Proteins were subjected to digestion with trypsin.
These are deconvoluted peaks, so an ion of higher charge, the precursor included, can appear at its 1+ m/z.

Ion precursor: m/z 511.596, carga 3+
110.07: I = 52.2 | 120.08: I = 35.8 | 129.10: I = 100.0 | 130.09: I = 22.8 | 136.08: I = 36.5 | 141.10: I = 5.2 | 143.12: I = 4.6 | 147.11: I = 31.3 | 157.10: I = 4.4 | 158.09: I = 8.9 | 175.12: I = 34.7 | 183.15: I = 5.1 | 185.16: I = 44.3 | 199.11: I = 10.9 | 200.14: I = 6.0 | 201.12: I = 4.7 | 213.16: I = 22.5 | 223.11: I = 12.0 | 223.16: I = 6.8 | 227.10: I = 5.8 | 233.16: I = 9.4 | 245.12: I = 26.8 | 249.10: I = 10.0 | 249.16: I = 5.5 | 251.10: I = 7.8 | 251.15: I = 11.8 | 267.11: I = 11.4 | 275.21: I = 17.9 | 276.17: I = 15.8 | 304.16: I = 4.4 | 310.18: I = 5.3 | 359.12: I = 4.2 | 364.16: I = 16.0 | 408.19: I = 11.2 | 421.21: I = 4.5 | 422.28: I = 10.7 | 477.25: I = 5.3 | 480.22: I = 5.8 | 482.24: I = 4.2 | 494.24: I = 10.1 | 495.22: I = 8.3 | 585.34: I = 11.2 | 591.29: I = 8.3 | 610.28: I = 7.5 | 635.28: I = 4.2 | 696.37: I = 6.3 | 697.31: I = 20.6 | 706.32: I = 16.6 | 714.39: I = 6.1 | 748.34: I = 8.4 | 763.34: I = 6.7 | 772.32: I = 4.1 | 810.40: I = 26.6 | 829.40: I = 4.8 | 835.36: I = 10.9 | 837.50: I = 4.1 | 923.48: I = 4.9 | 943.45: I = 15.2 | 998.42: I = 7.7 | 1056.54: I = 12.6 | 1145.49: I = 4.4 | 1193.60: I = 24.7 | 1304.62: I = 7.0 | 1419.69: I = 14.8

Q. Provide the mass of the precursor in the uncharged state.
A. 1531.766 Da, calculated as (m/z − 1.00728) × 3.

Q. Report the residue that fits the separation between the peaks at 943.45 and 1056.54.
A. The distance between the peaks is 113.09, which fits the residue mass of leucine or isoleucine (L/I), 113.08.

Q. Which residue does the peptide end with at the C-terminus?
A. Lysine (K).

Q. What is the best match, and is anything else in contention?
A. {"LPEHLNDEYFKK": "99%"}

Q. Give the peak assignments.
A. 110.07 [H immonium], 120.08 [F immonium], 129.10 [y1-H2O+], 130.09 [y1-NH3+], 136.08 [Y immonium], 147.11 [y1+], 183.15 [a2+], 275.21 [y2+], 359.12 [internal NDE], 364.16 [internal PEH], 422.28 [y3+], 477.25 [b4+], 480.22 [internal HLND], 494.24 [internal EHLN], 585.34 [y4+], 591.29 [internal PEHLN], 696.37 [y5-H2O+], 706.32 [internal PEHLND], 714.39 [y5+], 829.40 [y6+], 943.45 [y7+], 1056.54 [y8+], 1193.60 [y9+], 1304.62 [y10-H2O+], 1419.69 [y11+]

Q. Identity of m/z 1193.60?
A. m/z 1193.60 represents y9+, namely the last 9 residues (HLNDEYFKK), charge 1+.